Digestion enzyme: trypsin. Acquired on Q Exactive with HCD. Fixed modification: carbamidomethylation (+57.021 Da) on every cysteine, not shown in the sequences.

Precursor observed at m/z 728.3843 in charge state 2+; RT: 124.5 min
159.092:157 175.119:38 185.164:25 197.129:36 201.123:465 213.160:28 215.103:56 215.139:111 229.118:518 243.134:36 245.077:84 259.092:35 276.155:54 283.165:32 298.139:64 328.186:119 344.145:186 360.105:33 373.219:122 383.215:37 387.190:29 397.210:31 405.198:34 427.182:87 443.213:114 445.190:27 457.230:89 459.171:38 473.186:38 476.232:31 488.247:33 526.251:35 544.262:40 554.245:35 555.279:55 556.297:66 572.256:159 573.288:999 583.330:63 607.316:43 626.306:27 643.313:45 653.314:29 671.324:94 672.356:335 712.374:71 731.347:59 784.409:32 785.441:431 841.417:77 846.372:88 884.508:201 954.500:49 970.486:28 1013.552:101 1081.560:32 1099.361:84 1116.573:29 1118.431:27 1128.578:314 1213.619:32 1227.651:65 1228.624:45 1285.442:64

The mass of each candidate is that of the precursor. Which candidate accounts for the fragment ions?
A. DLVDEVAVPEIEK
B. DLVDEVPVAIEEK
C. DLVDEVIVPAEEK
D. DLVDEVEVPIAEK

Option C, DLVDEVIVPAEEK. b and y ions matched: 12 for A, 12 for B, 16 for C and 11 for D.

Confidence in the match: confident, 99%
Fragment matches:
y5	573.288
b2	229.118
a2	201.123
y7	785.441
y6	672.356
y10	1128.578
y8	884.508
VDE internal	344.145
b5	572.256
b3	328.186
b4	443.213
y9	1013.552
b6	671.324
LVDE internal	457.230
PAEE internal	427.182
DE internal	245.077
y11	1227.651
PAE internal	298.139
VD internal	215.103
y5-H2O	555.279
y2	276.155
a5	544.262
VP internal	197.129
b5-H2O	554.245
EE internal	259.092
y3	405.198
b7	784.409
VPAE internal	397.210
y4	476.232
y3-H2O	387.190
b6-H2O	653.314
LV internal	213.160
LV-CO internal	185.164